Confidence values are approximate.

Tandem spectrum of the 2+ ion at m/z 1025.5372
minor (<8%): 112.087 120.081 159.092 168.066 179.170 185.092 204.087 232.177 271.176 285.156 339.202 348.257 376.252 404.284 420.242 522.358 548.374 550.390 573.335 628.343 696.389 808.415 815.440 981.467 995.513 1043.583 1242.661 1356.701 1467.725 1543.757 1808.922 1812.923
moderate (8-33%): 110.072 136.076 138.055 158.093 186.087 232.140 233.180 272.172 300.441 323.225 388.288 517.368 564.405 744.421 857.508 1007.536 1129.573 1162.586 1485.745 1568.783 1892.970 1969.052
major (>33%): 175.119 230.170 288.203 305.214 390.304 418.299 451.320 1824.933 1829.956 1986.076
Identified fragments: imm. R-NH3 (112.087), y1-NH3+ (158.093), imm. W (159.092), y1+ (175.119), y2-NH3+ (271.176), y2+ (288.203), cleaved tag (305.214), a1+ (390.304), b1+ (418.299), y5+ (573.335), b4-CH4SO+ (744.421), b4+ (808.415), y7+ (815.440), b5-CH4SO+ (857.508), b6-CH4SO+ (1043.583), y9+ (1129.573), y10+ (1242.661), y11+ (1356.701), y12-H2O+ (1467.725), y12+ (1485.745), y13-CH4SO+ (1568.783)
Candidate: [+304.2071]-IM[+15.9949]ENIWQNQGLDLR
Probability correct: 0.99
Alternatives: none
Modifications: a TMTpro tag on the N-terminus and oxidation on M2 | Elemental formula: C83[13C]7H145N23[15N]2O27S | Monoisotopic mass: 2049.0638 Da | Explained intensity: 40% | Backbone bonds with an ion: 9 of 13 | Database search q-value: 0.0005 | Source protein: Phosphatidylinositol 4,5-bisphosphate 3-kinase catalytic subunit alpha isoform (PIK3CA, P42336)

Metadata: Species of origin: Homo sapiens. Protein digestion was performed with trypsin. Which instrument? Q Exactive HF-X. Processing: isotope clusters collapsed and converted to charge 1; other peaks left as measured.